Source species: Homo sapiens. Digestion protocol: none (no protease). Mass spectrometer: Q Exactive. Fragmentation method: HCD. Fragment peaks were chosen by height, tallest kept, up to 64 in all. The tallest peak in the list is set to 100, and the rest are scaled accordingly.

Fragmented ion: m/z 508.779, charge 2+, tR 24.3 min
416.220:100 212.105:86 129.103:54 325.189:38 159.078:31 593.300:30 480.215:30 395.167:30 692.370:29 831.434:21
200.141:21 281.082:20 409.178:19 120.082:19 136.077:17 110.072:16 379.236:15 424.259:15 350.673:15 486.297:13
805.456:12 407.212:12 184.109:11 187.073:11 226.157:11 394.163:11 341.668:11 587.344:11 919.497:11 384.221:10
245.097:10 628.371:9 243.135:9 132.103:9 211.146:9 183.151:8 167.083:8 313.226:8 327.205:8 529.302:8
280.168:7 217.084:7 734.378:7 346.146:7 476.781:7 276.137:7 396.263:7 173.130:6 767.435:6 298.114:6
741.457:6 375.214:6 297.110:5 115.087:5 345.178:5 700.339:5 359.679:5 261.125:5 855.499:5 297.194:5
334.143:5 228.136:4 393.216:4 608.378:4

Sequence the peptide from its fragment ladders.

With a charge of 2+, the precursor at m/z 508.779 amounts to 1015.543 Da as a neutral molecule.

The y series is read from the C-terminus and starts from water plus a proton (19.018):
y2 281.082: +262.064 = a gap (could be D + M(+15.99), or M + M, in either order)
y3 409.178: +128.096 = K
y4 480.215: +71.037 = A
y5 593.300: +113.085 = L/I
y6 692.370: +99.070 = V
y7 805.456: +113.086 = L/I
y8 919.497: +114.041 = N
Between the last y ion and the whole peptide (MH+): 97.05 = P

b series | from N-terminus | start H+ (1.007):
b2 212.105: +211.098 = a gap (could be N + P, in either order)
b3 325.189: +113.084 = L/I
b4 424.259: +99.070 = V
b6 608.378: +184.119 = a gap (could be A + L/I, in either order)
Last b ion to whole peptide (MH+, less water): 390.16 = residues not identified by this step

Sequence with mass gaps: PNLVLAK(262.064 Da). Read L as L or I.

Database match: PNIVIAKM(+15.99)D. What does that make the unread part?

262.064: M(+15.99)D, 262.062 by calculation
Whole peptide: calculated 1015.537 Da, measured 1015.543.

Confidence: high, 99%
Fragment annotation: {"y4-CH4SO": 416.220, "b2": 212.105, "b3": 325.189, "y5": 593.300, "y4": 480.215, "y6": 692.370, "y2": 281.082, "y3": 409.178, "b4": 424.259, "y7": 805.456, "a2": 184.109, "y8": 919.497, "y6-CH4SO": 628.371, "int IAK": 313.226, "int NIV": 327.205, "y5-CH4SO": 529.302, "y2-CH4SO": 217.084, "precursor-CH4SO(2+)": 476.781, "a4": 396.263, "y7-CH4SO": 741.457, "y3-CH4SO": 345.178, "y8-CH4SO": 855.499, "a3": 297.194, "b6": 608.378}